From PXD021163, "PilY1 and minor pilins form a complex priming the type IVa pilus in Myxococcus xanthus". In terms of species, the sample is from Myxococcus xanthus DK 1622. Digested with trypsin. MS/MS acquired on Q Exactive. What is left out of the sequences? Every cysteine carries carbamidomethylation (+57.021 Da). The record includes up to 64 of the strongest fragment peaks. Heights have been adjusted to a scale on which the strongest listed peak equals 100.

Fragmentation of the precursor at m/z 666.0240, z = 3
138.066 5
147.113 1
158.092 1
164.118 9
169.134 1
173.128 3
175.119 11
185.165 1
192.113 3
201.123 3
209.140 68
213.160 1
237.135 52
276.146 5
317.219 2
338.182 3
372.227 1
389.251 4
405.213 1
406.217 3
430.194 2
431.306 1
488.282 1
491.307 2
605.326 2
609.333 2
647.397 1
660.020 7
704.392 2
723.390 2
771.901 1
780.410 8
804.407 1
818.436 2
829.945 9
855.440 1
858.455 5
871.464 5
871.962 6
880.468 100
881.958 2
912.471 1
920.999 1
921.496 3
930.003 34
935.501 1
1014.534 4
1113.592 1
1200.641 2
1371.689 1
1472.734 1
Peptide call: HVTVNDLSVGRNVSETIR, 0.99
Mods: none
Monoisotopic mass: 1995.0498 Da
Mass error: +0.2 ppm
Explained intensity: 87%
Bond coverage: 11 of 17
Protein match: Alkyl hydroperoxide reductase C (ahpC, Q1DC07)
Protein positions: 137-154
Taxon: Myxococcus xanthus
Precursor neutral mass: 1995.050 Da
Residues whose order the peaks leave open: D6-L7, S8-R11, S14-E15, T16-I17
Annotated peaks: 175.119 is y1; 389.251 is y3; 605.326 is y5; 704.392 is y6; 818.436 is y7; 609.333 is y11²⁺; 723.390 is y13²⁺; 780.410 is y14²⁺; 829.945 is y15²⁺; 880.468 is y16²⁺; 930.003 is y17²⁺; 237.135 is b2; 338.182 is b3; 804.407 is b15²⁺; 158.092 is y1-NH3; 372.227 is y3-NH3; 1014.534 is y9-NH3; 1113.592 is y10-NH3; 1200.641 is y11-NH3; 771.901 is y14-NH3²⁺; 871.464 is y16-H2O²⁺; 871.962 is y16-NH3²⁺; 920.999 is y17-H2O²⁺; 921.496 is y17-NH3²⁺; 209.140 is a2; 660.020 is parent-H2O³⁺; 173.128 is internal VT-CO; 201.123 is internal VT; 430.194 is internal TVND